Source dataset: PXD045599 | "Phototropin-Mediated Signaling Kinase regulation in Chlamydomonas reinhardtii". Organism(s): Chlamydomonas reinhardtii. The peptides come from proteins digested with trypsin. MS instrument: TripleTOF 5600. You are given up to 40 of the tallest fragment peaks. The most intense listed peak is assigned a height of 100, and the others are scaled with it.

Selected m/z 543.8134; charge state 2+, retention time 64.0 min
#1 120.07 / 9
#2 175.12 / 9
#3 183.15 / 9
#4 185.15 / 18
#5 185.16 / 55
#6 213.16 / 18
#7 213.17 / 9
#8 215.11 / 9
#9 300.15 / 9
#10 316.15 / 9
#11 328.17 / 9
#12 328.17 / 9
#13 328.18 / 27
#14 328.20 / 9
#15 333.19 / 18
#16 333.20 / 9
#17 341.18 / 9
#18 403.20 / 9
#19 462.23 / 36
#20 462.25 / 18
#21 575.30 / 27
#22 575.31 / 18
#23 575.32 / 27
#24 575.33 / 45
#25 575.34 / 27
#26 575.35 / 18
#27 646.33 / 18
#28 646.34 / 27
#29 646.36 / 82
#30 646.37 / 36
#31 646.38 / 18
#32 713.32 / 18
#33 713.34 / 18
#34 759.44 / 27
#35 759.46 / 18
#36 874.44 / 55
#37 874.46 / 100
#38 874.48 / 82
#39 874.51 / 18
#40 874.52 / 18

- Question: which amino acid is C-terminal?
  Arginine [R].

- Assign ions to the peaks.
  y1	175.12
y3	333.19
y4	462.23
y5	575.31
y6	646.34
y7	759.44
y8	874.46
b2	213.16
b3	328.18
y2-NH3	215.11
y3-NH3	316.15
a2	185.16
int DLA	300.15

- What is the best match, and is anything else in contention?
  #1 LVDLALETGR | 0.99

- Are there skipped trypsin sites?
  None present.